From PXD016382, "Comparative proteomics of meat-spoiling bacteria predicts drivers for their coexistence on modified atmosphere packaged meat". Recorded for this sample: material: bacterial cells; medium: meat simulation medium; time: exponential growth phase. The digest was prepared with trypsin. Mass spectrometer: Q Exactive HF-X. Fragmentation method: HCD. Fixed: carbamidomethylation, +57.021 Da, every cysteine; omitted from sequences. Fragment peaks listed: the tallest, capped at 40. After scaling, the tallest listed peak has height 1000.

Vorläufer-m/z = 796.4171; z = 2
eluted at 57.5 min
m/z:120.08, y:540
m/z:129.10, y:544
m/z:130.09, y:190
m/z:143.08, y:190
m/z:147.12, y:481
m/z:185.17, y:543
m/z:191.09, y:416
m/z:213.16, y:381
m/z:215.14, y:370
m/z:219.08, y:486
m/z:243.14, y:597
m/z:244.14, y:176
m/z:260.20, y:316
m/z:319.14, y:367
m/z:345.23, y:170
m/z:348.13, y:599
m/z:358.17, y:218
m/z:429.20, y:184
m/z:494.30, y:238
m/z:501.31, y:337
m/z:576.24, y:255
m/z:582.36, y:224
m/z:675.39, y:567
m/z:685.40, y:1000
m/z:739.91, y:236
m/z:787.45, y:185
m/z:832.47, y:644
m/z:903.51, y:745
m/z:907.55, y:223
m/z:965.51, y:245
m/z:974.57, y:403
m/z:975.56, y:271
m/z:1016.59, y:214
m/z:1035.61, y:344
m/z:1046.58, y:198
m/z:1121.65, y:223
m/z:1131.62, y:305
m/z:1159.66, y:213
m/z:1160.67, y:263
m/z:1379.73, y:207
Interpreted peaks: 147.12 [y1] | 501.31 [y5] | 685.40 [y7] | 832.47 [y8] | 903.51 [y9] | 1016.59 [y10] | 1131.62 [y11] | 219.08 [b2] | 348.13 [b3] | 576.24 [b5] | 129.10 [y1-H2O] | 130.09 [y1-NH3] | 191.09 [a2] | 215.14 [int EL-CO] | 243.14 [int EL] | 358.17 [int ELD] | 120.08 [F immonium]
Top candidate: SMELDIAFPSPTGVK
P(correct): 99%
Modifications: none; Formula: C71H114N16O23S; Precursor mass error: +14.6 ppm; Taxon: Brochothrix thermosphacta; Residues the ladder does not order: S1-M2, P9-S10, P11-V14